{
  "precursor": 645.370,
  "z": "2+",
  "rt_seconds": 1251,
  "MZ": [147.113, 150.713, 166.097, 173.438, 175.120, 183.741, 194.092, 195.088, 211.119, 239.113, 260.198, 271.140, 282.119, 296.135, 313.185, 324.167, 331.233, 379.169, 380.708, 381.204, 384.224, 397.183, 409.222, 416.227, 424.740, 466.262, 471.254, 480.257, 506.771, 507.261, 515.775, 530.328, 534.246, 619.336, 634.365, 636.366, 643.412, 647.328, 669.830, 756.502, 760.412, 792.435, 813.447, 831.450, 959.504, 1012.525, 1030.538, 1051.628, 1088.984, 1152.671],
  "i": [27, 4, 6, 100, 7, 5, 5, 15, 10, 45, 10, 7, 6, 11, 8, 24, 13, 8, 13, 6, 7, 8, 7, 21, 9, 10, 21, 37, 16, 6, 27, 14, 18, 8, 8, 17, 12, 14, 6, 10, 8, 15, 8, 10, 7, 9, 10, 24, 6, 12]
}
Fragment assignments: 147.113 is y1+ +K; 260.198 is y2+ +I; 331.233 is y3+ +A; 530.328 is y5+ +AQ; 643.412 is y6+ +L; 756.502 is y7+ +I; 1051.628 is y10+ +SAH; 1152.671 is y11+ +T; 239.113 is b2+ +HT; 397.183 is b4+ +SA; 534.246 is b5+ +H; 647.328 is b6+ +I; 324.167 is b6++; 760.412 is b7+ +L; 380.708 is b7++; 831.450 is b8+ +A; 416.227 is b8++; 959.504 is b9+ +Q; 480.257 is b9++; 1030.538 is b10+ +A; 515.775 is b10++; 379.169 is b4-H2O+; 813.447 is b8-H2O+; 471.254 is b9-H2O++; 1012.525 is b10-H2O+; 506.771 is b10-H2O++; 507.261 is b10-NH3++; 211.119 is a2+; 619.336 is a6+; 636.366 is p-H2O++; 271.140 is internal AQA; 296.135 is internal SAH; 313.185 is internal LAQ; 384.224 is internal LAQA; 409.222 is internal SAHI
Candidate: HTSAHILAQAIK, probability 0.99
Backbone bonds with an ion: 10 of 11
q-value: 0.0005
Taxon: Clostridioides difficile

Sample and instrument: The sample material stems from Clostridioides difficile 630. Experimental condition: strain: 630; material: cell lysate; extract: RNA-bait pull-down eluate (streptavidin beads). The peptides come from proteins digested with trypsin. These are HCD spectra acquired on Orbitrap Fusion.